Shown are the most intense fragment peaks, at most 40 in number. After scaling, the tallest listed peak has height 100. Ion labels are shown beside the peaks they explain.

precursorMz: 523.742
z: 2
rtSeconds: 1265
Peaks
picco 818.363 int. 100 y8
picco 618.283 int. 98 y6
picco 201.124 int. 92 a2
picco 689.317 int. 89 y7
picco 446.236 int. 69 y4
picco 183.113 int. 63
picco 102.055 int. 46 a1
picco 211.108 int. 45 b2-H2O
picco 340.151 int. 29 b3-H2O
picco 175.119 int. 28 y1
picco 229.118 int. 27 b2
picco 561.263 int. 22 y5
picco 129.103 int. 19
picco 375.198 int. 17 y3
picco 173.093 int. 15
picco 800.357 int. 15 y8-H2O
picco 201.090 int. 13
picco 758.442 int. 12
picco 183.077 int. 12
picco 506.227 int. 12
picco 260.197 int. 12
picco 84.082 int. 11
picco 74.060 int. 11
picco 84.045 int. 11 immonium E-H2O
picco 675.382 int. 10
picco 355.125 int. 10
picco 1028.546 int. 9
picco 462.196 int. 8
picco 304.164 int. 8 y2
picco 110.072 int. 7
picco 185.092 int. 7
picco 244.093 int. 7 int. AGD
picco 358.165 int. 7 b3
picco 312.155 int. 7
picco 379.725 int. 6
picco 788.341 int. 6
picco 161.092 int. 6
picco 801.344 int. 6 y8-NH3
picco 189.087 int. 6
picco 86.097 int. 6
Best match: EVEAGDAAER [very strong]
Modifications: none
Formula: C41H67N13O19
Calculated mass: 1045.4676 Da
Share of listed intensity explained: 73%
Bond coverage: 8 of 9
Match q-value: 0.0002
Protein match: Ribonucleoprotein PTB-binding 1 (RAVER1, Q8IY67)
Position in protein: 20-29
Taxon: Homo sapiens
Measured neutral mass: 1045.469 Da

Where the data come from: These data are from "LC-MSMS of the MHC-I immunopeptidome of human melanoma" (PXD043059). This sample is of Homo sapiens origin. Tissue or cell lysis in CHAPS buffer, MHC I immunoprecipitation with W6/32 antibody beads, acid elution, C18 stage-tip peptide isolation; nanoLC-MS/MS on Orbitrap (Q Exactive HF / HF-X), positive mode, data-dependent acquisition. Conditions of this sample: extract: MHC class I immunoprecipitated peptides. Measurement was carried out with no protease digestion.